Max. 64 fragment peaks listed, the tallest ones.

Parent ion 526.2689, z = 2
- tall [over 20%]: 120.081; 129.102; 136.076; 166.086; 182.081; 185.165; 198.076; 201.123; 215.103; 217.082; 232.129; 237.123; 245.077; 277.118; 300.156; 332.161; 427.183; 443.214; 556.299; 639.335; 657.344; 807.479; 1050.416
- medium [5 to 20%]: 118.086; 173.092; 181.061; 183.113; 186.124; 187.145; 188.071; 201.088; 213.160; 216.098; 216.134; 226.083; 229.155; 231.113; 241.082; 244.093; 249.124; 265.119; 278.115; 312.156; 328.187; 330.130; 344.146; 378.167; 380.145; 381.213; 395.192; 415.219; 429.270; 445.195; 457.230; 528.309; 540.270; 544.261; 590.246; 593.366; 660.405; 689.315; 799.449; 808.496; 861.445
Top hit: IVDDITYNV
Estimated confidence: firm, 99%
Modifications: none
Elemental formula: C47H74N10O17
Precursor mass error: -0.1 ppm
Matched intensity: 34%
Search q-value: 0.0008
Protein: Fibronectin (FN1, P02751)
Taxon: Homo sapiens
Measured neutral mass: 1050.523 Da
Matched peaks: 118.086: y_1; 136.076: immonium Y; 185.165: a_2; 213.160: b_2; 215.103: y_2-NH3; 232.129: y_2; 328.187: b_3; 330.130: internal VDD; 344.146: internal DDI; 378.167: y_3-NH3; 395.192: y_3; 415.219: a_4; 443.214: b_4; 445.195: internal DDIT; 556.299: b_5; 639.335: b_6-H2O; 657.344: b_6

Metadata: organism=Homo sapiens. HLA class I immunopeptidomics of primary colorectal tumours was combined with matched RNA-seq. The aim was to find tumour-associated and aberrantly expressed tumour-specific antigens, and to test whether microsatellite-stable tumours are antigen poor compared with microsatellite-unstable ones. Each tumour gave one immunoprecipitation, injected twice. Sample details: material: primary tumor tissue (large intestine); clinical group: colorectal adenocarcinoma; extract: HLA class I peptides (W6/32 immunoprecipitation). Note that the peptides were measured with no protease digestion. The data come from Orbitrap Ascend.